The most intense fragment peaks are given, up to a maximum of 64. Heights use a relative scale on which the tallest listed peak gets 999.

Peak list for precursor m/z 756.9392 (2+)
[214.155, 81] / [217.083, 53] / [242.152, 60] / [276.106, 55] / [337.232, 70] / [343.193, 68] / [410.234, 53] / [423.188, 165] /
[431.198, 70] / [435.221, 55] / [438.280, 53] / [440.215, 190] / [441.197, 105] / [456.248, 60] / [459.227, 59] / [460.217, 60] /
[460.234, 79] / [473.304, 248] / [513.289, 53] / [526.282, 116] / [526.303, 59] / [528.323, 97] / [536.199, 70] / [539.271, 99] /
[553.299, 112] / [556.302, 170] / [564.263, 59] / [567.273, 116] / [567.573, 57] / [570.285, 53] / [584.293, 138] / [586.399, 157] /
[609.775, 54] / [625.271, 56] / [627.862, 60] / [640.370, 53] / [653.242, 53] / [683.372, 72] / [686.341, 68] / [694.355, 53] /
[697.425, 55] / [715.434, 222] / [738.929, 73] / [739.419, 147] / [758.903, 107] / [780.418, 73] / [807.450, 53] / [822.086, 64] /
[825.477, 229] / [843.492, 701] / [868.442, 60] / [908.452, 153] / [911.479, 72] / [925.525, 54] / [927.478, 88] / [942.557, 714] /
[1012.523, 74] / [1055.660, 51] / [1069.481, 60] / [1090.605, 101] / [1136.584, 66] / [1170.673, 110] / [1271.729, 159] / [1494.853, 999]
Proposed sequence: QITDIVQELNVLK
Chance of being right: 0.99
Elemental formula: C67H117N17O22 | Precursor mass error: +5.2 ppm | Bond coverage: 8 of 12 | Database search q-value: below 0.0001
Ions assigned:
- 214.155: a2
- 217.083: internal TD
- 242.152: b2
- 343.193: b3
- 440.215: b4-H2O
- 441.197: b4-NH3
- 456.248: internal DIVQ
- 473.304: y4
- 528.323: y9++
- 553.299: b5-H2O
- 586.399: y5
- 627.862: y11-NH3++
- 697.425: y6-H2O
- 715.434: y6
- 780.418: b7-H2O
- 825.477: y7-H2O
- 843.492: y7
- 925.525: y8-NH3
- 927.478: b8
- 942.557: y8
- 1055.660: y9
- 1136.584: b10-H2O
- 1170.673: y10
- 1271.729: y11

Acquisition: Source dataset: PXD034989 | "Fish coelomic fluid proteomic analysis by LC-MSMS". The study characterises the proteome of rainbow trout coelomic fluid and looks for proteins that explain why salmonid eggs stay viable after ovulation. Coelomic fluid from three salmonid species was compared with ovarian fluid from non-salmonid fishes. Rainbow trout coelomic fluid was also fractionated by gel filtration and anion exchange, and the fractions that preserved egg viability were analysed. Protease for the digest: trypsin. The data come from timsTOF Pro.